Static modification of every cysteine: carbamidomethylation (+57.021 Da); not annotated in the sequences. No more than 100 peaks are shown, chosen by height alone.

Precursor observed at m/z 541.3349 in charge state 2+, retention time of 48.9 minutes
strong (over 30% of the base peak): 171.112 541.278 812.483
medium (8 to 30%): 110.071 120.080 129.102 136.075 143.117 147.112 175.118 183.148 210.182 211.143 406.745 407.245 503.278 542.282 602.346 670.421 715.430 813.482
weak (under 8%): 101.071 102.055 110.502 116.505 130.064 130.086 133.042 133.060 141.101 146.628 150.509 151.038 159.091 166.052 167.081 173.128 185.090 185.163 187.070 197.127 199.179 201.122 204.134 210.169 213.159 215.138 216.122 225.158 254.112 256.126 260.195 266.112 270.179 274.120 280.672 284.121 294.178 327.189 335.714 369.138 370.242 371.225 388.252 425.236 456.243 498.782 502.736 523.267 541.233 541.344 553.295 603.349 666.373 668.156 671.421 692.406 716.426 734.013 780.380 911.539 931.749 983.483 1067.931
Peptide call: AVVPLVDQLK
Match confidence: 0.99
Chemical formula: C50H88N12O14 | Mass error: +0.9 ppm | Intensity explained: 48% | Cleavages seen: 8 of 9 | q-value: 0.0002 | Measured neutral mass: 1080.655 Da | Order taken from the database: A1-V2
Assignments: 101.071: immonium Q | 129.102: y1-H2O | 130.086: y1-NH3 | 143.117: a2 | 147.112: y1 | 171.112: b2 | 183.148: PL-CO internal | 185.163: LV-CO internal | 197.127: VP internal | 211.143: PL internal | 213.159: LV internal | 260.195: y2 | 270.179: b3 | 370.242: y3-H2O | 371.225: y3-NH3 | 388.252: y3 | 406.745: y7²⁺ | 407.245: y7²⁺ 13C | 425.236: PLVD internal | 456.243: LVDQ internal | 503.278: y4 | 553.295: PLVDQ internal | 602.346: y5 | 603.349: y5 13C | 666.373: PLVDQL internal | 715.430: y6 | 716.426: y6 13C | 812.483: y7 | 813.482: y7 13C

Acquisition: Taxonomy: Actinia fragacea. Sample conditions: extract: SDT buffer protein extract, trypsin digest. Proteins were subjected to digestion with trypsin. Acquisition was done on Q Exactive HF.